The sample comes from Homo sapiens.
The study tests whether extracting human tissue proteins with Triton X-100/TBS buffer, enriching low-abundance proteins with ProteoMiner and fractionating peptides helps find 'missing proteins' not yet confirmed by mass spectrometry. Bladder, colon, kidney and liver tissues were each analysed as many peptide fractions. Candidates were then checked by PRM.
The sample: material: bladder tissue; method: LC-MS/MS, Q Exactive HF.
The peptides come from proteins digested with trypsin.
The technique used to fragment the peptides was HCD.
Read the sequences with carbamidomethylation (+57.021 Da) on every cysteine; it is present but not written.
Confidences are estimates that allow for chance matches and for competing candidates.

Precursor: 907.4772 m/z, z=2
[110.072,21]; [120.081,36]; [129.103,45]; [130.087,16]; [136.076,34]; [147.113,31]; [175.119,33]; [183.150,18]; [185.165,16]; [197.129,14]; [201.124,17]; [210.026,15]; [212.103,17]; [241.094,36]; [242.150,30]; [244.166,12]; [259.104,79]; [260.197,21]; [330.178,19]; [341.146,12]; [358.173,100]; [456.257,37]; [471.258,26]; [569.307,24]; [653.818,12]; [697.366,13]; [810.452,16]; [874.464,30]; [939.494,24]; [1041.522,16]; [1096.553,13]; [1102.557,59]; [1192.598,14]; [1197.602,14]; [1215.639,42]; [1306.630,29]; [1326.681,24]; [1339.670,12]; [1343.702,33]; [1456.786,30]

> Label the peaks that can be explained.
{"y1": 147.113, "y2": 260.197, "y5": 569.307, "y6": 697.366, "y7": 810.452, "y8": 939.494, "y9": 1102.557, "y10": 1215.639, "y11": 1343.702, "y12": 1456.786, "b3": 259.104, "b4": 358.173, "b5": 471.258, "y1-H2O": 129.103, "y1-NH3": 130.087, "y11-NH3": 1326.681, "b3-H2O": 241.094, "a4": 330.178, "int(IQ)": 242.150, "imm. H": 110.072, "imm. Y": 136.076}

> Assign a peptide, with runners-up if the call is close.
(carb)-GTGVIQLYEIQHGDLK [0.99]

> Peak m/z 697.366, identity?
At m/z 697.366: y6, corresponding to the last 6 residues (QHGDLK), charge 1+.

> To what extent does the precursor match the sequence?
+1.6 ppm, based on a calculated m/z of 907.4758.